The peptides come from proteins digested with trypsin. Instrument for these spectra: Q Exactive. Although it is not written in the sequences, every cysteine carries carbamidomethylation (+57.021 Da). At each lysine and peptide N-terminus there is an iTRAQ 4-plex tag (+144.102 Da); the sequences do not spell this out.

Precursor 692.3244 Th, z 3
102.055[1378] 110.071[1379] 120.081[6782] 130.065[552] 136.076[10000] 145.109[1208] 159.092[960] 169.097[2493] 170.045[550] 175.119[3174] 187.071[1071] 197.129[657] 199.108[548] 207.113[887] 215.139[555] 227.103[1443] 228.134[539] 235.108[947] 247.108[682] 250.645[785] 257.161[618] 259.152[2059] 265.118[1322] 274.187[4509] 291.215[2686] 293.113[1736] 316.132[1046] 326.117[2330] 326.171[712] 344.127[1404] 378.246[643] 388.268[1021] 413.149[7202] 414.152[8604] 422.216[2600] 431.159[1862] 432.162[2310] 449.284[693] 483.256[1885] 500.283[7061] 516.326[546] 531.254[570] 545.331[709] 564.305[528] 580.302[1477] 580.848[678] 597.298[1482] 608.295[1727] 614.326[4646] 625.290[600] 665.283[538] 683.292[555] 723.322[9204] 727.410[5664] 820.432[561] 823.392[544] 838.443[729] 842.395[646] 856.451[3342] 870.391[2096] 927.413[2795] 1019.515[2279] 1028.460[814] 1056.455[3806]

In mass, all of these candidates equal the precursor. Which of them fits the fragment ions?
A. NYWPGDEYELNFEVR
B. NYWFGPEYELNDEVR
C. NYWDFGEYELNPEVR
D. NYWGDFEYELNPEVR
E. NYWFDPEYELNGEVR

(C)

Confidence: near certain, 99%
Explained peaks:
  102.06 Imm-E
  120.08 Imm-F
  136.08 Imm-Y
  145.11 intact tag
  159.09 Imm-W
  175.12 y1
  187.07 int GE
  199.11 int PE-CO
  227.10 int PE
  228.13 int LN
  250.65 y4(2+)
  257.16 y2-NH3
  259.15 b1
  265.12 int EY-CO
  274.19 y2
  293.11 int EY
  326.17 int PEV
  422.22 b2
  483.26 y4-NH3
  500.28 y4
  580.30 a3
  597.30 y5-NH3
  608.30 b3
  614.33 y5
  723.32 b4
  727.41 y6
  838.44 y7-H2O
  842.40 a5
  856.45 y7
  870.39 b5
  927.41 b6
  1019.52 y8
  1028.46 a7
  1056.46 b7